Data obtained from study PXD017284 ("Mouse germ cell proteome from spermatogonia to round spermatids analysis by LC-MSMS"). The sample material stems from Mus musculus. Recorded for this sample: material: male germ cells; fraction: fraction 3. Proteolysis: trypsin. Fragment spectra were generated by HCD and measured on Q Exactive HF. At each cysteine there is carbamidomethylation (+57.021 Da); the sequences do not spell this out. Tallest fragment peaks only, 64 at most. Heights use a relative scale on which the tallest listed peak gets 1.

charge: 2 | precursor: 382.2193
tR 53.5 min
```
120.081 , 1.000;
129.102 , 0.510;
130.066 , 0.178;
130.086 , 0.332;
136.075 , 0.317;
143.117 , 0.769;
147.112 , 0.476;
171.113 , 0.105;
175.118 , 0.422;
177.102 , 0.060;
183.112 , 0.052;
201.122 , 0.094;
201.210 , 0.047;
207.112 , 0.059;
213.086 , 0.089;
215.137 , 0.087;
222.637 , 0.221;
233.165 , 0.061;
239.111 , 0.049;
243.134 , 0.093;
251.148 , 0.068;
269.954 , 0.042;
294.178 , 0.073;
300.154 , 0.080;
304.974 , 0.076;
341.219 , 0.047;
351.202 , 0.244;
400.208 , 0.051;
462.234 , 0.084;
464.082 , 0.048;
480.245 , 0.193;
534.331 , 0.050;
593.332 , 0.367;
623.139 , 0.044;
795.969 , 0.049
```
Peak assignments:
120.081,imm F
143.117,a2
129.102,y1-18
147.112,y1
593.332,y5
130.086,y1-17
351.202,y3
480.245,y4
171.113,b2
243.134,LE internal
215.137,LE-28 internal
462.234,y4-18
300.154,LEG internal
294.178,y2
Call: GLLEGFK
P(correct): 98%
Chemical formula: C36H58N8O10
Calculated mass: 762.4276 Da
Bond coverage: 5 of 6
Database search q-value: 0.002
Residues whose order the peaks leave open: G1-L2